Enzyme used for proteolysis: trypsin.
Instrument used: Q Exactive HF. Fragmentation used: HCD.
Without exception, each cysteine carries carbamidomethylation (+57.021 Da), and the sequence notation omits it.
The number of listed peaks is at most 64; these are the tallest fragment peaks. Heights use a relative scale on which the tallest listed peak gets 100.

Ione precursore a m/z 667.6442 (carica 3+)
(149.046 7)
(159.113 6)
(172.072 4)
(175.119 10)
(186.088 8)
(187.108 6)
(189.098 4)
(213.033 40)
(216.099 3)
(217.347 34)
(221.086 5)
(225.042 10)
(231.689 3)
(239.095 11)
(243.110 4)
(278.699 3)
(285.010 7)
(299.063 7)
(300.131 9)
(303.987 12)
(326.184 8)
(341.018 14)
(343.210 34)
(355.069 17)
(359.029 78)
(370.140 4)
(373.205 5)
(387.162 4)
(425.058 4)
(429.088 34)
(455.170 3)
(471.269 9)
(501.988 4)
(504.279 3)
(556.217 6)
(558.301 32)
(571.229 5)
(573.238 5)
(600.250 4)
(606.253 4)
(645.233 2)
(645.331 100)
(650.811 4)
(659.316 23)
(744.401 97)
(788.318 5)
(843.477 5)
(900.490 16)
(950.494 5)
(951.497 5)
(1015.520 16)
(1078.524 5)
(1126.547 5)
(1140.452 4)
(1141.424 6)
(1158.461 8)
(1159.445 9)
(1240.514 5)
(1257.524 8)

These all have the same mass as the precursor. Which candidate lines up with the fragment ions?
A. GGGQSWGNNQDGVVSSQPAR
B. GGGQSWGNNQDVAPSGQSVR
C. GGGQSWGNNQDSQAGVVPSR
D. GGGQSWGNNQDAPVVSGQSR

A (GGGQSWGNNQDGVVSSQPAR). Count the b and y ions that match: 15 for A, 7 for B, 8 for C and 7 for D.

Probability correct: 99%
Annotation:
159.113  int. VS-CO
172.072  b3
175.119  y1
186.088  int. GQ
187.108  int. VS
216.099  int. QS
243.110  int. NQ
300.131  b4
326.184  y3-NH3
343.210  y3
370.140  b5-NH3
387.162  b5
471.269  y4
556.217  b6-NH3
558.301  y5
573.238  b6
645.331  y6
744.401  y7
843.477  y8
900.490  y9
1015.520  y10
1126.547  y11-NH3
1140.452  b12-H2O
1141.424  b12-NH3
1158.461  b12
1257.524  b13